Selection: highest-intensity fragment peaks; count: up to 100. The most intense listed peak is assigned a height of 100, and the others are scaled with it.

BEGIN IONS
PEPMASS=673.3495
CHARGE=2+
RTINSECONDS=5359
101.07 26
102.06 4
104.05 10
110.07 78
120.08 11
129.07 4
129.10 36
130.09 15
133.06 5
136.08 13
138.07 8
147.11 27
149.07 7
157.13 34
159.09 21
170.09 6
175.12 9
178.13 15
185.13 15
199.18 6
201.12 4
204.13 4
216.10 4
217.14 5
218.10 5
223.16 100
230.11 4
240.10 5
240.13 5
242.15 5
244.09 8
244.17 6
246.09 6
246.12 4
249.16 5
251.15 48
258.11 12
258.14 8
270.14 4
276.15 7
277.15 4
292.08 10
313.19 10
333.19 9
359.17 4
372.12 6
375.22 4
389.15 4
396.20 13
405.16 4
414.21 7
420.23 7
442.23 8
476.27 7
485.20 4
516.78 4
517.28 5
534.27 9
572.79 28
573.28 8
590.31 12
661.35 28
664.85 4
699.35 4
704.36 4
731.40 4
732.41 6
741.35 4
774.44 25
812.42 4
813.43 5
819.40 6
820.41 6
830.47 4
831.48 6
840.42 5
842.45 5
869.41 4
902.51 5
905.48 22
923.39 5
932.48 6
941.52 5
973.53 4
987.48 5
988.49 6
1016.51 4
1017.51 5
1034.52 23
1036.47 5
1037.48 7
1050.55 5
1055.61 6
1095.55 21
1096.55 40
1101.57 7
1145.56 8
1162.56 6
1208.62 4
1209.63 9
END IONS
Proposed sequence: HIYLS[Formyl]GINSWK
Confidence: 90%
Mods: formylation on S5; Calculated mass: 1344.6826 Da; Bond coverage: 10 of 10; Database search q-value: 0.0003; Source protein: Carnitine O-palmitoyltransferase 1, muscle isoform (Cpt1b, Q924X2); Protein positions: 30-40; Stretches of unproven order: none
Peak assignments: {"110.07": "imm(H)", "129.10": "y1-H2O", "130.09": "y1-NH3", "136.08": "imm(Y)", "147.11": "y1", "159.09": "imm(W)", "223.16": "a2", "251.15": "b2", "333.19": "y2", "396.20": "b3-H2O", "414.21": "b3", "420.23": "y3", "534.27": "y4", "699.35": "b6", "704.36": "y6", "812.42": "b7", "819.40": "y7", "932.48": "y8", "1095.55": "y9", "1208.62": "y10"}

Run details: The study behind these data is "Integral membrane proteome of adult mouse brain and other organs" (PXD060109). Source species: Mus musculus. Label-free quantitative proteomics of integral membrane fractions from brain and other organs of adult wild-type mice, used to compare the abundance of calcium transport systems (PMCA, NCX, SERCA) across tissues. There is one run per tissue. Membrane preparations extracted with 100 mM Na2CO3 pH 11, pellets solubilized in ComplexioLyte91, short SDS-PAGE, in-gel tryptic digestion; nanoLC C18 reversed-phase, LTQ Orbitrap XL (also Q Exactive HF-X), label-free quantification. Experimental condition: genotype: wild type; material: heart; extract: integral membrane fraction (carbonate-extracted); time: adult. Proteolysis was carried out with trypsin.